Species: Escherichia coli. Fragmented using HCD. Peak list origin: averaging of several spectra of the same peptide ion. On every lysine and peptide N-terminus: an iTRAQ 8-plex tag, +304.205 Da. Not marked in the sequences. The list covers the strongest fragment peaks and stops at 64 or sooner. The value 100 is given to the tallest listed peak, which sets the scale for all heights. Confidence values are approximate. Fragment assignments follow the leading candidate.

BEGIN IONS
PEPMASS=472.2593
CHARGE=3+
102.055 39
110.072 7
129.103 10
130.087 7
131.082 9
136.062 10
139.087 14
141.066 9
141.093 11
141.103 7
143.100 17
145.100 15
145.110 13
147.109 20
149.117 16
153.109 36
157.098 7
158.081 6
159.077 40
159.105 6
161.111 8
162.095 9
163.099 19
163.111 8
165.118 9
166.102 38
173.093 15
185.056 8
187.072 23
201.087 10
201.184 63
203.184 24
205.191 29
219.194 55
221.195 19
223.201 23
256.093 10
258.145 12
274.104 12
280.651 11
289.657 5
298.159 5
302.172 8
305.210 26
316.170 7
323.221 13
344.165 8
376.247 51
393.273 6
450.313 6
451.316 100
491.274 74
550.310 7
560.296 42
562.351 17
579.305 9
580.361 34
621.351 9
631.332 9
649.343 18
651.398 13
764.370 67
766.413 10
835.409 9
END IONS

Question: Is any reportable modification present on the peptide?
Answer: No reportable modification.

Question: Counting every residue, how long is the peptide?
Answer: A total of 8 residues.

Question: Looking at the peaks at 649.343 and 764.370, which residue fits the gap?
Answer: The gap is 115.027, which matches aspartate (D), residue mass 115.027.

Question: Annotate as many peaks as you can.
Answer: 102.055 imm. E, 256.093 int DSA-H2O, 274.104 int DSA, 305.210 tag ion, 376.247 b1, 451.316 y1, 491.274 b2, 550.310 a3, 560.296 b3-H2O, 562.351 y2-H2O, 580.361 y2, 621.351 a4, 631.332 b4-H2O, 649.343 b4, 651.398 y3, 764.370 b5, 766.413 y4, 835.409 b6

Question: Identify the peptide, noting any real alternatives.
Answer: ADSADAEK - 99%

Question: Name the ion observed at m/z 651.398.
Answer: Peak at m/z 651.398, assigned y3: the last 3 residues (AEK), charge 1+.

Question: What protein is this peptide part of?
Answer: Isocitrate dehydrogenase [NADP] (icd, P08200), residues 167 to 174.

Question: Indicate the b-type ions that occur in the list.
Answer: b1, b2, b4, b5 and b6.